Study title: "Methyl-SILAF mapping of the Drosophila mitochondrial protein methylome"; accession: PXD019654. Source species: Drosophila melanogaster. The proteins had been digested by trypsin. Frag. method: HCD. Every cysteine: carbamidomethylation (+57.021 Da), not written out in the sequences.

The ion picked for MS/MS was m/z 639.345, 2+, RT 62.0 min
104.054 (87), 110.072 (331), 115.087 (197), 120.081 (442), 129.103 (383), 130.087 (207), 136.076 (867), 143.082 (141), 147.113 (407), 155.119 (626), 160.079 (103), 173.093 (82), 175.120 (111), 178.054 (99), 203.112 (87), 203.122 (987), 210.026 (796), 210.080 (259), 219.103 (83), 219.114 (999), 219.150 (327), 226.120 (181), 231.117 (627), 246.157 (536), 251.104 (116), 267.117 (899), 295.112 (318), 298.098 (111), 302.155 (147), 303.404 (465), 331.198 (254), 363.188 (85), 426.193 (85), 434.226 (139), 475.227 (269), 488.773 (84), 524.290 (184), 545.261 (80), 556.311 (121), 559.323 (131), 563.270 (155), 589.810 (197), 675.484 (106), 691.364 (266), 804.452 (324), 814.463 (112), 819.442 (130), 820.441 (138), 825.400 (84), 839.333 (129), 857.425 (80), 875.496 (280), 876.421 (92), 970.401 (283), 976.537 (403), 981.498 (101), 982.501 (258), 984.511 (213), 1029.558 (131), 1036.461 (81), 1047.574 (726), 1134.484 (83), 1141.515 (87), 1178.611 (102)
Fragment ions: immonium M (104.054); y1-H2O (129.103); y1-NH3 (130.087); y1 (147.113); a2 (203.122); b2 (231.117); b3 (302.155); y3 (363.188); y4 (434.226); y9^2 (488.773); y10^2 (524.290); y5-H2O (545.261); y5 (563.270); y11^2 (589.810); y6 (691.364); y7 (804.452); y9 (976.537); y10-H2O (1029.558); y10 (1047.574); y11 (1178.611)
First choice: VMATALKEASEK
Certainty: high
Theoretical neutral mass: 1276.6697 Da
Explained intensity: 34%
Bond coverage: 9 of 11
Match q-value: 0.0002
Source protein: ATP synthase subunit O, mitochondrial (ATPsynO, Q24439)
Position in protein: 83-94
Measured neutral mass: 1276.675 Da
Order taken from the database: T4-A5, S10-E11